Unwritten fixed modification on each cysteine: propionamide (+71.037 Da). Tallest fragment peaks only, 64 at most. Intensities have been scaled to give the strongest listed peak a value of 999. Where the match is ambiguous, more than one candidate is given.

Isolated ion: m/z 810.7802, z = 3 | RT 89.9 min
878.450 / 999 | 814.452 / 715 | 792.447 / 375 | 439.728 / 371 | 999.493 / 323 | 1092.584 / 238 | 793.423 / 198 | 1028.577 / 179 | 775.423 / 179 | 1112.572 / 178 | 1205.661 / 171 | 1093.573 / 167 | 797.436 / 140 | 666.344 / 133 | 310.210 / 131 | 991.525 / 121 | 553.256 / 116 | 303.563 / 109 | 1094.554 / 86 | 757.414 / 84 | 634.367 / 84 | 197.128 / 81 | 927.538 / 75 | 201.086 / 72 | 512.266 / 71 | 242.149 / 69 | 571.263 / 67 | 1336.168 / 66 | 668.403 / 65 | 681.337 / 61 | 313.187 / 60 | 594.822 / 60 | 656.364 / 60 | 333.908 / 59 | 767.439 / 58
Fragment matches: 201.086 [b2] | 242.149 [int LQ] | 313.187 [int ALQ] | 439.728 [y7^2+] | 553.256 [b5-H2O] | 571.263 [b5] | 594.822 [y10-NH3^2+] | 634.367 [y5] | 666.344 [b6-H2O] | 797.436 [b7] | 814.452 [y7-CH4SO] | 878.450 [y7] | 927.538 [y8-CH4SO] | 991.525 [y8] | 999.493 [b9] | 1028.577 [y9-CH4SO] | 1092.584 [y9] | 1094.554 [b10-H2O] | 1112.572 [b10] | 1205.661 [y10]
Top hit: EALQELLSDIIITLPM[Oxidation]LQFAR
How sure: 0.99
Monoisotopic mass: 2429.3240 Da
Precursor mass error: -2.1 ppm
Share of listed intensity explained: 71%
Bonds covered: 10 of 20
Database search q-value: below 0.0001
From protein: Carboxylic ester hydrolase (CES3, F1MI11)
Residues: 409-429
Organism: Bos taurus
Neutral mass: 2429.319 Da
Order taken from the database: E1-A2, L3-E5, S8-D9, P15-M16, L17-R21

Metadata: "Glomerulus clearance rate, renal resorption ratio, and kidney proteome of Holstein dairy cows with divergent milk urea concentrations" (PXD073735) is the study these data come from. Organism: Bos taurus. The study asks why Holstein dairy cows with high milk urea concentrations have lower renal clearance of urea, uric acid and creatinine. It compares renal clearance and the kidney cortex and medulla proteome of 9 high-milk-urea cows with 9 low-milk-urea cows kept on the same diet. Proteins were subjected to digestion with trypsin. MS instrument: Q Exactive HF.